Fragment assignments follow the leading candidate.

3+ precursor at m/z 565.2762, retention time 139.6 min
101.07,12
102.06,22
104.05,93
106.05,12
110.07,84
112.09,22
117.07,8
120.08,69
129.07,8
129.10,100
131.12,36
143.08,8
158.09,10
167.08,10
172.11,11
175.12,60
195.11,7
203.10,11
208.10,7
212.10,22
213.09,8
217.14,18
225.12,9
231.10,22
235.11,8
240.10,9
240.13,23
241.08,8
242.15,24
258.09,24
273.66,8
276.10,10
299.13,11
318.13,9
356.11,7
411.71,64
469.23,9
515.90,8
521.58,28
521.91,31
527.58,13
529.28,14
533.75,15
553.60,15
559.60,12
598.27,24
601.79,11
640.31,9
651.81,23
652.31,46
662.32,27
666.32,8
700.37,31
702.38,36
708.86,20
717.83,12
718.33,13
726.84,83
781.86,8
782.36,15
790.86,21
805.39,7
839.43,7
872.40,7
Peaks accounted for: 101.07 [imm Q], 102.06 [imm E], 112.09 [imm R-NH3], 120.08 [imm F], 158.09 [y1-NH3], 175.12 [y1], 225.12 [b2-NH3], 242.15 [b2], 273.66 [y4^2+], 411.71 [y6^2+], 469.23 [y7^2+], 527.58 [y12^3+], 529.28 [y4-NH3], 533.75 [y8^2+], 559.60 [parent-NH3^3+], 598.27 [y9^2+], 662.32 [y10^2+], 717.83 [y11-H2O^2+], 718.33 [y11-H2O^2+ 13C], 726.84 [y11^2+], 781.86 [y12-H2O^2+], 782.36 [y12-NH3^2+], 790.86 [y12^2+], 805.39 [y6-NH3], 872.40 [b7]
Best candidate: IQEKEEDFENTRR - 99%
Elemental formula: C70H112N22O27; Calculated monoisotopic mass: 1692.8067 Da; Precursor error: +0.0 ppm; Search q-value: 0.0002; Order taken from the database: F8-E9, N10-R12

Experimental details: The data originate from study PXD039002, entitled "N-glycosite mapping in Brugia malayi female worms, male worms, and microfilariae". This sample is of Brugia malayi origin. The study maps N-linked glycosylation sites across the proteome of the filarial parasite Brugia malayi at three host stages: adult female worms, adult male worms and microfilariae. Tryptic peptides were deglycosylated with PNGase F in 18O water, either without enrichment (total) or after Fbs1-GYR enrichment of N-glycopeptides. Each stage sample was a pooled lysate analysed in technical triplicate. Experimental condition: material: whole worms; time: adult male; treatment: PNGase F deglycosylation in 18O water; extract: total tryptic peptides (no enrichment). For digestion, trypsin was used. The measurements were made on Q Exactive.